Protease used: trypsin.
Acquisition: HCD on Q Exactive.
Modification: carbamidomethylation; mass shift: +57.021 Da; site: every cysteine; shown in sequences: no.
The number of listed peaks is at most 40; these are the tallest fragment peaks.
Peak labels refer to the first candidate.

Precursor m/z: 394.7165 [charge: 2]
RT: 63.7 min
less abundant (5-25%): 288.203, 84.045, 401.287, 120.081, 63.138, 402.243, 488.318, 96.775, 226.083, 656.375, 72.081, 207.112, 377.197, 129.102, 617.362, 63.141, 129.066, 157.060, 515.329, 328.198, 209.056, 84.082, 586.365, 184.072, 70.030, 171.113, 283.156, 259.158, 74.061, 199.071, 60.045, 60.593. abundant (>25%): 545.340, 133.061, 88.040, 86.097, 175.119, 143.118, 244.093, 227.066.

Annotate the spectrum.
| m/z | ion |
|---|---|
| 545.34 | y5 |
| 88.04 | a1 |
| 86.10 | imm(L/I) |
| 175.12 | y1 |
| 244.09 | b2 |
| 227.07 | b2-NH3 |
| 288.20 | y2 |
| 84.05 | imm(Q-NH3) |
| 401.29 | y3 |
| 488.32 | y4 |
| 226.08 | b2-H2O |
| 656.38 | y6-NH3 |
| 328.20 | y6-H2O++ |
| 60.05 | imm(S) |

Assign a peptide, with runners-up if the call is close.
DQGSLIR [0.95]